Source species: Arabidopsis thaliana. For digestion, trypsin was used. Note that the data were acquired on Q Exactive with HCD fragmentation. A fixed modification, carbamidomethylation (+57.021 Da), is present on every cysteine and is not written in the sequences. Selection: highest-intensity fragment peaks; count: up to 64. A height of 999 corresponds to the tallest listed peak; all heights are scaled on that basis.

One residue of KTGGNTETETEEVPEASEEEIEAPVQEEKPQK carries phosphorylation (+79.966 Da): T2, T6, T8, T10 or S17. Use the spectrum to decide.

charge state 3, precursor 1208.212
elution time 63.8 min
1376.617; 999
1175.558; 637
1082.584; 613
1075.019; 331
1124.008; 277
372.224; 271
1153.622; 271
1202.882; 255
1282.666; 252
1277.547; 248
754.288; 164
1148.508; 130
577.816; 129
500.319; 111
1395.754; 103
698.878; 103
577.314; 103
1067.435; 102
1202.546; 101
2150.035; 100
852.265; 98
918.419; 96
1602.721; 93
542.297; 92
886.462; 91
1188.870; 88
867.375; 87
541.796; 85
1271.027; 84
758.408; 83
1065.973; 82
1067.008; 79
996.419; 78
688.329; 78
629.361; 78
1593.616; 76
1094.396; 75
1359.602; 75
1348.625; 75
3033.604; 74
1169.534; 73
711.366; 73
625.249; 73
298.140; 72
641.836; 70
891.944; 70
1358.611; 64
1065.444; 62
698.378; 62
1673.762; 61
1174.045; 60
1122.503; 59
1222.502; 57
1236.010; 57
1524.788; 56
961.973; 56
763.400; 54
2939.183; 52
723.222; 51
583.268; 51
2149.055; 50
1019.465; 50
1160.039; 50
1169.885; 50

y19++ at 1124.008, b12 at 1277.547 and b13 at 1376.617 can be explained by S17 but not by T10. With the modification on S17 there is a fit to y19++ at 1124.008, b12 at 1277.547 and b13 at 1376.617; with it on T8 there is not. What is seen for y19++ at 1124.008, b12 at 1277.547 and b13 at 1376.617 fits S17 and does not fit T6. The modified residue is S17: KTGGNTETETEEVPEAS[Phospho]EEEIEAPVQEEKPQK.

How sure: very high, 99%
Annotation:
1376.617: b13
1175.558: parent-H3PO4+++
1082.584: y9
1075.019: y19-H3PO4++
1124.008: y19++
372.224: y3
1153.622: y10
1202.882: parent-NH3+++ M+1
1282.666: y11
1277.547: b12
1148.508: b11
577.816: y10++ M+1
500.319: y4
1395.754: y12
698.878: y12++ M+1
577.314: y10++
1202.546: parent-NH3+++
918.419: b9
1602.721: b15
542.297: y9++ M+1
886.462: y7
541.796: y9++
1271.027: b23++
758.408: y6
688.329: b7
629.361: y5
1359.602: b13-NH3
1348.625: a13
711.366: int PVQEEK
298.140: int PEA
641.836: y11++
891.944: y15++
1358.611: b13-H2O
1065.444: b20-H3PO4++
698.378: y12++
1673.762: b16
1524.788: y13
961.973: y17-H3PO4++
723.222: int PEAS[Phospho]EE
1019.465: b10